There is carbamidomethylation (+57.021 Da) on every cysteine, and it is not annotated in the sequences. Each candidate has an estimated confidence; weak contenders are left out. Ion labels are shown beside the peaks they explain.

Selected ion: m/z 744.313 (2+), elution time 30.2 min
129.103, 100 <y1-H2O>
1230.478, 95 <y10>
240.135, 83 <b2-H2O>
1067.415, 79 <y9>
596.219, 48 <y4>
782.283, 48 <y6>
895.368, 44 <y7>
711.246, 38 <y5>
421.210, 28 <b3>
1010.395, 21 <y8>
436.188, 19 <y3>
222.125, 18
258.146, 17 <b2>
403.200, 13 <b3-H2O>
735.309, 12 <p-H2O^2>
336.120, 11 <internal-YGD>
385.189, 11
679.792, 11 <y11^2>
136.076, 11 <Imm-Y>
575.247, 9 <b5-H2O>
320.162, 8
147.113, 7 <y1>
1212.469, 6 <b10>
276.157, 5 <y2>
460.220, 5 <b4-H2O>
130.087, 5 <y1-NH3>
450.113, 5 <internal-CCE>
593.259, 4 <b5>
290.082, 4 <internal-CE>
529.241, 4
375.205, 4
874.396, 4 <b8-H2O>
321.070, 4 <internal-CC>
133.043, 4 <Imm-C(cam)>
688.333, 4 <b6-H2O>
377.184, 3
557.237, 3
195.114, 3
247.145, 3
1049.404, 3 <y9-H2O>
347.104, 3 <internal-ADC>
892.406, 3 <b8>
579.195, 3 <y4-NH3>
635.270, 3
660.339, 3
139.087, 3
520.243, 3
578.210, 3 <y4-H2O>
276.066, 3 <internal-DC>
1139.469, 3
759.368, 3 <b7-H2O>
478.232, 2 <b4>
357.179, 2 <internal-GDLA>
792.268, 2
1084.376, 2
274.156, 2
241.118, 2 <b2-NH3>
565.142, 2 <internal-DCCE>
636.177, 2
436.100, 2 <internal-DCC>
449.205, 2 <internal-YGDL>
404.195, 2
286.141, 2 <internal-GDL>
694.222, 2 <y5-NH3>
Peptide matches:
- EKYGDLADCCEK (prob. 0.99)
Modified residues: only the fixed ones
Monoisotopic mass: 1486.6068 Da
Bond coverage: 11 of 11
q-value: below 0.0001
Taxon: Zalophus californianus
Neutral mass: 1486.611 Da

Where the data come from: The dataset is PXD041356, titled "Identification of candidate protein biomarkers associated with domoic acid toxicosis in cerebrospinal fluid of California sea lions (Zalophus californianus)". Origin (species): Zalophus californianus. Experimental condition: material: cerebrospinal fluid; setting: stranded animals in rehabilitation, collected post-mortem. Protein cleavage by trypsin. Acquisition instrument: Orbitrap Fusion Lumos.